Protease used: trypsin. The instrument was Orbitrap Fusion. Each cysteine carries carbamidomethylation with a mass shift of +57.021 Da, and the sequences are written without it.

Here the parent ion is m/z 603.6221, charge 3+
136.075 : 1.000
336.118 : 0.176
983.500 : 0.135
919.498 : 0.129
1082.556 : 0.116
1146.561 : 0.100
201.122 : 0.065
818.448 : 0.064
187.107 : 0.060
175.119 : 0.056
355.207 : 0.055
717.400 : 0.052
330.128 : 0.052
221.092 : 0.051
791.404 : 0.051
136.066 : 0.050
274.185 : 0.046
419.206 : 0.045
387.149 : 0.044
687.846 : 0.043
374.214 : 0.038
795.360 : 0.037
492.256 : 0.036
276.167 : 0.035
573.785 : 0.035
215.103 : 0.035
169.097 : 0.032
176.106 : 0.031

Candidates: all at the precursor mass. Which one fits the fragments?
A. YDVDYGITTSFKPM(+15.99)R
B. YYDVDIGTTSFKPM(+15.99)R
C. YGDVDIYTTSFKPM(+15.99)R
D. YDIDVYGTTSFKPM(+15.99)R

It is C, YGDVDIYTTSFKPM(+15.99)R.

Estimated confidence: firm, 99%
Marked peaks:
175.12,y1
419.21,y3
983.50,y8
492.26,y8++
1146.56,y9
573.79,y9++
687.85,y11++
221.09,b2
336.12,b3
355.21,y3-CH4SO
717.40,y6-CH4SO
818.45,y7-CH4SO
919.50,y8-CH4SO
1082.56,y9-CH4SO
187.11,DV-CO internal
215.10,DV internal
330.13,DVD internal
387.15,GDVD internal
136.08,immonium Y